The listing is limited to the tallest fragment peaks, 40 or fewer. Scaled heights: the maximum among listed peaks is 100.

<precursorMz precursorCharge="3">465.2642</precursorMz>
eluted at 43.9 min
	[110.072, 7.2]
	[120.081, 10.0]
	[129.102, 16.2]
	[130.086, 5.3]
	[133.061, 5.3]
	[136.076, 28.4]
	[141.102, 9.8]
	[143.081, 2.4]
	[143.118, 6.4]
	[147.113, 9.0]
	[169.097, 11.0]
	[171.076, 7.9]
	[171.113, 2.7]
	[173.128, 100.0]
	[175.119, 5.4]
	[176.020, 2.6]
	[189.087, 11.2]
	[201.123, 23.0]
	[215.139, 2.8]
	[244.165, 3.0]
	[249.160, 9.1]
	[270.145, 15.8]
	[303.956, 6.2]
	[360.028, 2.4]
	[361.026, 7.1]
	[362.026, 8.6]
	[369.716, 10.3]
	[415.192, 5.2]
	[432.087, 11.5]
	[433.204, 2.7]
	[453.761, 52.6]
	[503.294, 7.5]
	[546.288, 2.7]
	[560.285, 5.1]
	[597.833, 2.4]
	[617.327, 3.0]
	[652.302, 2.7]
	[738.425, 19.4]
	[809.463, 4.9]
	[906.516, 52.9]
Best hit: SLSTVPAPRPPGSK (prob. 0.90)
Mods: none | Calculated mass: 1392.7725 Da | Error: -1.2 ppm | Matched intensity: 71% | Cleavages seen: 6 of 13 | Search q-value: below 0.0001 | Source protein: ATP-dependent DNA helicase Q4 (Recql4, Q75NR7) | Protein's organism: Mus musculus | Measured neutral mass: 1392.771 Da
Assigned peaks: y1 +K (147.113); y7 (738.425); y7 2+ (369.716); y8 +A (809.463); y9 +P (906.516); y9 2+ (453.761); y10 2+ +V (503.294); b2 +SL (201.123); y1-H2O (129.102); y1-NH3 (130.086); b3-H2O (270.145); a2 (173.128); internal PA-CO (141.102); internal PA (169.097); internal ST-H2O (171.076); internal ST (189.087)

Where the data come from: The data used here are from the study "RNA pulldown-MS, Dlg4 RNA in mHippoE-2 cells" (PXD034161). Sample species: Mus musculus. Digest: trypsin. The measurements were made on Q Exactive HF.